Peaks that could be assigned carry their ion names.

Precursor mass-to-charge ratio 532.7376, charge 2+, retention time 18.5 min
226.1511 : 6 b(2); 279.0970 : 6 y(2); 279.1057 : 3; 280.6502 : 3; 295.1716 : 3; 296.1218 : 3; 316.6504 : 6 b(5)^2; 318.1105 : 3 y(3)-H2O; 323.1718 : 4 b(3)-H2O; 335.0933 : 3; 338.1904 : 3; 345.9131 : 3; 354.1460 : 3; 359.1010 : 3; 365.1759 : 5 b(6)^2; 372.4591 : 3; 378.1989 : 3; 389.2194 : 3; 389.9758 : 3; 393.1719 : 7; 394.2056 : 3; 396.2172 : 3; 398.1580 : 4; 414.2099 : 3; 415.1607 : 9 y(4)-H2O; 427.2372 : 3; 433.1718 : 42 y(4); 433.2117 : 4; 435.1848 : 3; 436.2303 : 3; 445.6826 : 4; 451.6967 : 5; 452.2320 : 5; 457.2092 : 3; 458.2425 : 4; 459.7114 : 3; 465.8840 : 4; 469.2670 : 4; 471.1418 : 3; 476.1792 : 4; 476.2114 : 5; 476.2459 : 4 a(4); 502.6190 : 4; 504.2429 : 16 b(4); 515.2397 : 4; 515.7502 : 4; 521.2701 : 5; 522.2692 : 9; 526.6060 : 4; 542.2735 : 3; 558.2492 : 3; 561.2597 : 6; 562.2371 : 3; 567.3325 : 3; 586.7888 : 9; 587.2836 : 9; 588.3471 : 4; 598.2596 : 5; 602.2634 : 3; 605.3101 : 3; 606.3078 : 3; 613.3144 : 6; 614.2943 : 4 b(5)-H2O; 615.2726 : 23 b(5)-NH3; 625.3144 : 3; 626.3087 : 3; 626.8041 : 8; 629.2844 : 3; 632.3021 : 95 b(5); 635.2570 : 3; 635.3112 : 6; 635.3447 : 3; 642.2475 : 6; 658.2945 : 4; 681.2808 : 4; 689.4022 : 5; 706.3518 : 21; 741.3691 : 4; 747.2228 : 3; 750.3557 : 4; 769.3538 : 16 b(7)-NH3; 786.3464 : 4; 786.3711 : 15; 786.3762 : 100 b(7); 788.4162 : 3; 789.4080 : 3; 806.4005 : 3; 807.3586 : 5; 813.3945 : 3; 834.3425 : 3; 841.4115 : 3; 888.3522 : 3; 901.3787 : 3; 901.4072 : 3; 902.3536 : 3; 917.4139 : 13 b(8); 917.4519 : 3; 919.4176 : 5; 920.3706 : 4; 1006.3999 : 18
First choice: KPDYQPGME (98%)
Molecular formula: C46H69N11O16S | Monoisotopic mass: 1063.4644 Da | Backbone bonds with an ion: 6 of 8 | Precursor neutral mass: 1063.461 Da | Specificity: one end was not made by the enzyme | Residues the ladder does not order: K1-P2, D3-Y4

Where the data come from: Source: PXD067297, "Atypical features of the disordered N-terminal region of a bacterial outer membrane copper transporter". Derived from Caulobacter vibrioides NA1000. Sample details: strain: NA1000; medium: PYE. Protein digestion was performed with trypsin. These spectra were measured on timsTOF Pro.